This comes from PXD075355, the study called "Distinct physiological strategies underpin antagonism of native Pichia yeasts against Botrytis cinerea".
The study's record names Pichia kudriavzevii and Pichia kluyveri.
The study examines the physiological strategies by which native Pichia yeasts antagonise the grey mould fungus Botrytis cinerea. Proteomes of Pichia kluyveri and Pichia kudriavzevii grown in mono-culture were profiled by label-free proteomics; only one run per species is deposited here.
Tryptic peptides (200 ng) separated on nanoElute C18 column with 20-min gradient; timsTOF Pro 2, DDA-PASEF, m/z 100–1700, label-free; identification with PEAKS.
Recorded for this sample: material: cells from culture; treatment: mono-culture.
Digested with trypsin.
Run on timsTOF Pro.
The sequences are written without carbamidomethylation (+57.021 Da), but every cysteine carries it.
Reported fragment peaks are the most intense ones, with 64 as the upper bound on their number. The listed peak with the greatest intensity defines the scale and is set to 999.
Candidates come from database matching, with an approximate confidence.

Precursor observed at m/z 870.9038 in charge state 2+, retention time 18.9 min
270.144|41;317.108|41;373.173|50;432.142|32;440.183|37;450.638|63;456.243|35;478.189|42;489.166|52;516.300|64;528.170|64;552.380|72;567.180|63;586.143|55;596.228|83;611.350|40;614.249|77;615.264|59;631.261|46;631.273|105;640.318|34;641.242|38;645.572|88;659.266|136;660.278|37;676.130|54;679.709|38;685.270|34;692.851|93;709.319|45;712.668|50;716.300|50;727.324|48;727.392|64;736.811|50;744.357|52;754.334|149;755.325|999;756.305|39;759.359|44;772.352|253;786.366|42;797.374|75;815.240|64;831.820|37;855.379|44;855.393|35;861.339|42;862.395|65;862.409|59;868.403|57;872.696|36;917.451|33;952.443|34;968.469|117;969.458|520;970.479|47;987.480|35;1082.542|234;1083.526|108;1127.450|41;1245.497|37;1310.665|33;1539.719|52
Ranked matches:
1. SNDDGGIITIGGYDESK | 99%
Mods: none
Formula: C72H113N19O31
Precursor error: +4.6 ppm
Share of listed intensity explained: 56%
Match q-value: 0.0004
Observed mass: 1739.793 Da
Residues whose order the peaks leave open: S1-N2, G6-I7, G11-K17
Assigned peaks:
755.33 → y7
868.40 → y8 +I
969.46 → y9 +T
1082.54 → y10 +I
1539.72 → y15
317.11 → b3 +SND
432.14 → b4 +D
489.17 → b5 +G
659.27 → b7 +GI
772.35 → b8 +I
952.44 → y9-NH3
528.17 → b6-H2O
754.33 → b8-H2O
855.38 → b9-H2O
968.47 → b10-H2O
631.27 → a7
744.36 → a8
862.40 → prec-NH3²⁺